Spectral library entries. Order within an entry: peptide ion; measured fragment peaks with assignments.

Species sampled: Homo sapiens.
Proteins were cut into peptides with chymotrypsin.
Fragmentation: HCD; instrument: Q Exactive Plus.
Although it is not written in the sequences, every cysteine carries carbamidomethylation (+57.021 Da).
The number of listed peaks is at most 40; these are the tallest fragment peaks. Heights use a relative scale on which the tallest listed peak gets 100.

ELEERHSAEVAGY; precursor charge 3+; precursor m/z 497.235
102.0552 5 a1
110.0714 4 Imm-H
119.0492 6
120.0809 4
123.0441 4
129.1021 6
136.0755 83 Imm-Y
147.0439 4
156.0765 4
165.0544 40
182.0809 80 y1
193.0969 29
210.0250 35
215.1387 13 a2
239.1021 44 y2
243.1334 4 b2
269.0143 54
432.2025 10 b7-H2O^2
441.2082 11 b7^2
453.7244 3
458.7158 5
462.7309 5
467.7217 14 b8-H2O^2
476.7269 17 b8^2
518.2448 7
527.2507 15
532.2427 40 b9-H2O^2
541.2482 100 b9^2
558.7738 5
567.7796 12
576.7849 18
581.7769 14 b10-H2O^2
590.7829 28 b10^2
617.2960 5 b11-H2O^2
626.3009 10 b11^2
645.8055 4 b12-H2O^2
654.8108 8 b12^2
794.3770 4 b6
1063.4847 4 b9-H2O
1081.4891 10 b9
Confidence in the match: firm, 99%